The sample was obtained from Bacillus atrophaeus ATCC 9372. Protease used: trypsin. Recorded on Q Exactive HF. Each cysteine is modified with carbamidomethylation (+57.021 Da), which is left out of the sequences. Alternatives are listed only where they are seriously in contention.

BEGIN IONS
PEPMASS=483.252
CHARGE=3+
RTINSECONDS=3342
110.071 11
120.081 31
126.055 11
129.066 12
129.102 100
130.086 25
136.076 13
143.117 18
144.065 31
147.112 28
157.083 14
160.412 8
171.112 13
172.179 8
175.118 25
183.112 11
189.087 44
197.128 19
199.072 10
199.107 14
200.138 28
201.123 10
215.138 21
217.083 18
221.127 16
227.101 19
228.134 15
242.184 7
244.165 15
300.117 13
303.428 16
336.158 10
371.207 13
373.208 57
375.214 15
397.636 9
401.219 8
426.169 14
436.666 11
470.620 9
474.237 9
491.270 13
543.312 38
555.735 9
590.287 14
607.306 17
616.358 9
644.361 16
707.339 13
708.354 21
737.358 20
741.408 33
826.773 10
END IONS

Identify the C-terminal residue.
Lysine, written K.

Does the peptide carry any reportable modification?
No, none to report.

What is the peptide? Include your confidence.
DTTFKNPTGLPEK (99%)

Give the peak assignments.
120.081 imm F
129.102 y1-H2O
130.086 y1-NH3
147.112 y1
189.087 a2
199.072 b2-H2O
217.083 b2
300.117 b3-H2O
371.207 y7++
373.208 y3
543.312 y5
644.361 y6
707.339 b6
741.408 y7

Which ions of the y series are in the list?
y1, y3, y5, y6 and y7.

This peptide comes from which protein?
serine-type D-Ala-D-Ala carboxypeptidase (BATR1942_10020, A0ABM5LYH5), residues 158 to 170.